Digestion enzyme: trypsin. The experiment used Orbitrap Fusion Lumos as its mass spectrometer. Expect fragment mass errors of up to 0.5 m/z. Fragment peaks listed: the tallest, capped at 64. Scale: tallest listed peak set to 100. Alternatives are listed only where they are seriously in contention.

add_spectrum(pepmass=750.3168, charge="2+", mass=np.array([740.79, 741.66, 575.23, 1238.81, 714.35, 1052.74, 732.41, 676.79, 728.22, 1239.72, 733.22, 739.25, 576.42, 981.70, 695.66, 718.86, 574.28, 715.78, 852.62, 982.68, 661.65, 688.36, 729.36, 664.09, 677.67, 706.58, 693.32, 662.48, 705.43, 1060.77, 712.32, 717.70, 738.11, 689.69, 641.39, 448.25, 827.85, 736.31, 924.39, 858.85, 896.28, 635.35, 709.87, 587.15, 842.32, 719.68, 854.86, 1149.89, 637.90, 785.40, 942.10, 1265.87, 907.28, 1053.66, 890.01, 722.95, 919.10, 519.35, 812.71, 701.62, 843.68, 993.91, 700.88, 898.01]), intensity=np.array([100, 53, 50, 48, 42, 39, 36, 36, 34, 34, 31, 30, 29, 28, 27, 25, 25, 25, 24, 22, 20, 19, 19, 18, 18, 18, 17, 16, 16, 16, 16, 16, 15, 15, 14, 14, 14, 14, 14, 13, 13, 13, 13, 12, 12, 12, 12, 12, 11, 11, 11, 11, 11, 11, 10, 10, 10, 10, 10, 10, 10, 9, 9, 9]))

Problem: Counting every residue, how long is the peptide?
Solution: The peptide is 11 residues long.

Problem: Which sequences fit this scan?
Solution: NM[+15.9949]WAEFEWENK (99%)

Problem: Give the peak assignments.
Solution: 705.43 (y5), 852.62 (y6), 981.70 (y7), 1052.74 (y8), 1238.81 (y9), 448.25 (b3), 519.35 (b4), 982.68 (y7 iso1), 1053.66 (y8 iso1)

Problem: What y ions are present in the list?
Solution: y5, y6, y7, y8 and y9.

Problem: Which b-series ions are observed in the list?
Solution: b3 and b4.

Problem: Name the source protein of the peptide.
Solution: Coatomer subunit beta (SELMODRAFT_160340, D8T279), residues 856 to 866 (not unique: other genes encoding it, 1).

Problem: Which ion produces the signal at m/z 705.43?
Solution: m/z 705.43 is labelled y5, which refers to the last 5 residues (EWENK), charge 1+.